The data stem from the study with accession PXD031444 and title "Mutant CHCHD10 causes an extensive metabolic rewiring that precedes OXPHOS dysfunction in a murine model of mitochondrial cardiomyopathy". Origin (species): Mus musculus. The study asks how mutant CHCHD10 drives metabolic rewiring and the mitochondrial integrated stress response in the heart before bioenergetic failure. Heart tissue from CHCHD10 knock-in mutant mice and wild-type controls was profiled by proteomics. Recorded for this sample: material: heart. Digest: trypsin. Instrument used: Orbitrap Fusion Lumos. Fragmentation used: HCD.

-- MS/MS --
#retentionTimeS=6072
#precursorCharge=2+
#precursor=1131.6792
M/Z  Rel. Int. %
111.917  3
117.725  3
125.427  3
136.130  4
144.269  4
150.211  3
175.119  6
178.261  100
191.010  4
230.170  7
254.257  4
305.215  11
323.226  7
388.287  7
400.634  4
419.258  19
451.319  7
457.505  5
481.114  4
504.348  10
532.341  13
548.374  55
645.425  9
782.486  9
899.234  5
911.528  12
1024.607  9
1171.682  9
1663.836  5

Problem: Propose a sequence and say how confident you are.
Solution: [TMTpro]-NIIHELFLTTLDPK[TMTpro] - 0.90

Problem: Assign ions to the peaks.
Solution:
305.22,whole tag
419.26,b1+
451.32,y1+
504.35,a2+
532.34,b2+
548.37,y2+
645.43,b3+
782.49,b4+
911.53,b5+
1024.61,b6+
1171.68,b7+

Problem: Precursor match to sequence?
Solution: The error is +7.0 ppm relative to the theoretical m/z of 1131.6713.

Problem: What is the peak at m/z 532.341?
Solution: mz=532.341; ion=b2+; description=the first 2 residues (NI), charge 1+

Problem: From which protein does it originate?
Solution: Acyl-coenzyme A thioesterase 9, mitochondrial (Acot9, Q9R0X4), residues 259 to 272.

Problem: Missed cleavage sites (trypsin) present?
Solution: None were missed.